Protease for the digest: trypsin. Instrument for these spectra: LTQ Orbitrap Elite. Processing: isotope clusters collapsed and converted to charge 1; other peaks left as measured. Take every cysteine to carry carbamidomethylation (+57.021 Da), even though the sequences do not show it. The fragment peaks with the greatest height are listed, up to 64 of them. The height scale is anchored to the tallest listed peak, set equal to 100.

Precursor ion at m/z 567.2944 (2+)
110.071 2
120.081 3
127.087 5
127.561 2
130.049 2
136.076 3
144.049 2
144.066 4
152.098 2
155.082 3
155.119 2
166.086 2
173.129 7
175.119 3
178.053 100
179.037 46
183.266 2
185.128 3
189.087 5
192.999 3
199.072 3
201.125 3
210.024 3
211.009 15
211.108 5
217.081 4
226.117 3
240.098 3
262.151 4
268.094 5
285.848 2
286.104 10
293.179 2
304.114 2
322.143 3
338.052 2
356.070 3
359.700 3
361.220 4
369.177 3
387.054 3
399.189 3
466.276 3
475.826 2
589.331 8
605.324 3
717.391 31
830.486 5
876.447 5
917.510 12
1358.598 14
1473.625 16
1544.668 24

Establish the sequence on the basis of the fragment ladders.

The precursor ion at m/z 567.2944 carries charge 2+, so its neutral mass is 1132.574 Da.

We read the y series from the C-terminus, starting from water plus a proton (19.018):
y1 175.119: +156.101 = R
y2 262.151: +87.032 = S
y3 361.220: +99.069 = V
y5 589.331: +228.111 = maybe D + L/I, or E + V, or M + P; order not shown
y6 717.391: +128.060 = Q
y8 917.510: +200.119 = maybe L/I + S, or T + V; order not shown
Interval from the last y ion to the full peptide (MH+): 216.07 = maybe D + T, or E + S; order not shown

For the b series, read from the N-terminus and start from a proton (1.007):
b2 217.081: +216.074 = maybe D + T, or E + S; order not shown
b3 304.114: +87.033 = S

The complement of y 717.391 lies 113.08 from b 304.114: L/I

Combined: [216.074]SLQ[228.111]VSR. These steps give only the mass of each gap. Any L could be I.

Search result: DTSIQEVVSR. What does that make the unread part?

- DT: calculated 216.075, observed 216.074
- EV: calculated 228.111, observed 228.111
The whole peptide comes to 1132.572 Da, against 1132.574 measured.

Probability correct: 0.99
Interpreted peaks:
y1 175.119
a2 189.087
b2-H2O 199.072
b2 217.081
y2 262.151
b3-H2O 286.104
b3 304.114
y3 361.220
b4-H2O 399.189
y5 589.331
y6 717.391
y8 917.510